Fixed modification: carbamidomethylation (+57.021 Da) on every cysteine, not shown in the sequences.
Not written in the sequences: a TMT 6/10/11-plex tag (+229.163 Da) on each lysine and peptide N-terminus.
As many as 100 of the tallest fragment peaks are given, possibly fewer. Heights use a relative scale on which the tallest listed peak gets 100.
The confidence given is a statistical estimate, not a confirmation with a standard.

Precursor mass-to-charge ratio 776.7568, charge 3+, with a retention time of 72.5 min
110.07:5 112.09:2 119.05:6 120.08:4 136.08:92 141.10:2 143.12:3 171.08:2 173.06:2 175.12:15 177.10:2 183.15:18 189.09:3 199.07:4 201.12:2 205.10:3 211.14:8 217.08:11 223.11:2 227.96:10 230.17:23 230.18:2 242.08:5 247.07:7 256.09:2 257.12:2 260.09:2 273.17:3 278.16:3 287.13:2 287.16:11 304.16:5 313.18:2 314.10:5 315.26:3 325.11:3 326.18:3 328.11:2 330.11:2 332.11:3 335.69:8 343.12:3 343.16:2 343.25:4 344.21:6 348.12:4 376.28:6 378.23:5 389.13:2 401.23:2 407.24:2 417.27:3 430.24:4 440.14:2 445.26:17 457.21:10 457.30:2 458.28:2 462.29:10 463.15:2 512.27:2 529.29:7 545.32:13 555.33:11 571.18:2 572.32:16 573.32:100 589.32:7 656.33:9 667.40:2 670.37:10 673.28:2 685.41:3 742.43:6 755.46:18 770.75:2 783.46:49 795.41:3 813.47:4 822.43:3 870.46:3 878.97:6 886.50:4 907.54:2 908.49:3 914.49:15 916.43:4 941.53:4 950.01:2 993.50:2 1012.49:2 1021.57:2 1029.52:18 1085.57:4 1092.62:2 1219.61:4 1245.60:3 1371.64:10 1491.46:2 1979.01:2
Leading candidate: INDIGAQYDALIRPESPAR
Chance of being right: 99%
Alternative assignments: -
Modifications: only the fixed ones
Chemical formula: C99[13C]4H167N28[15N]O32
Theoretical neutral mass: 2327.2436 Da
Mass error: +2.1 ppm
Explained intensity: 32%
Bond coverage: 11 of 18
Protein match: Short stop, isoform H (shot, A1Z9J3)
Taxon: Drosophila melanogaster
Observed mass: 2327.249 Da
Order taken from the database: Y8-D9, A10-R13, P14-E15, S16-A18
Peaks accounted for:
112.09 → immonium R-NH3
136.08 → immonium Y
175.12 → y1
230.17 → tag ion
257.12 → GAQ internal
315.26 → a1
326.18 → y3-NH3
343.16 → NDI internal
343.25 → b1
430.24 → y4
457.30 → b2
555.33 → y10^2
572.32 → b3
656.33 → y6
667.40 → b4-H2O
685.41 → b4
742.43 → b5
770.75 → precursor-H2O^3
795.41 → y7-NH3
813.47 → b6
822.43 → y15^2
870.46 → y16-NH3^2
878.97 → y16^2
908.49 → y8-NH3
941.53 → b7
950.01 → b15^2
993.50 → y18^2
1021.57 → y9-NH3
1092.62 → y10-NH3
1219.61 → b9

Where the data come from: Sample organism: Drosophila melanogaster. Sample details: material: embryos; time: 18-24 h after egg laying; extract: anti-HA immunoprecipitation; mixed conditions: BRWD3-HA IP and Oregon-R control IP, 3 replicates each. Enzymatic digestion was performed using trypsin. Spectra were recorded on Orbitrap Fusion using HCD fragmentation.